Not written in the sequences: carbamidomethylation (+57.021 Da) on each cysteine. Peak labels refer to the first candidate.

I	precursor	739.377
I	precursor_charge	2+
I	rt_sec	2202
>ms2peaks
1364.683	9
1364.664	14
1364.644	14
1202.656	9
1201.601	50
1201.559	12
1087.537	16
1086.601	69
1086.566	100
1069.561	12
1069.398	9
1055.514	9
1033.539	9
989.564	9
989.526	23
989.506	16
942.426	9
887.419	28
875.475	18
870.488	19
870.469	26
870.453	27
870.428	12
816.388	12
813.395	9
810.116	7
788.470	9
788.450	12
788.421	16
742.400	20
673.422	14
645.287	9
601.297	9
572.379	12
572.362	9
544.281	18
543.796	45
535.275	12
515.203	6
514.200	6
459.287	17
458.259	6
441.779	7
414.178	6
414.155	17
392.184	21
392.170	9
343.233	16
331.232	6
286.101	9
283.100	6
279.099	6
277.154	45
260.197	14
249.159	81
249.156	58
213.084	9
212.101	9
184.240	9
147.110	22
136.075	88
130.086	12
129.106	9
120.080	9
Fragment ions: y10 1086.566; immonium Y 136.075; a2 249.159; y11 1201.601; b2 277.154; y10++ 543.796; y9 989.526; y1 147.110; b3 392.184; y8 875.475; int DPNS 414.155; y4 459.287; y6 673.422; y12 1364.664; y2 260.197; y1-NH3 130.086; y10-NH3++ 535.275; y5 572.379; y7 788.450; y10-NH3 1069.561; b11-NH3 1201.559; int PN 212.101; int DP 213.084; y11++ 601.297; int YD 279.099; y3 331.232; int PNSDT 515.203
Proposed sequence: IYDPNSDTLQALK, 99%
Modifications: none
Calculated monoisotopic mass: 1476.7460 Da
Precursor neutral mass: 1476.739 Da
Residues the ladder does not order: none

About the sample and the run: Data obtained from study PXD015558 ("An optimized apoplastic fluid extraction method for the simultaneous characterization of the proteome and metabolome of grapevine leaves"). The specimen is from Vitis vinifera. The digesting enzyme was trypsin. Mass spectrometer: TripleTOF 6600.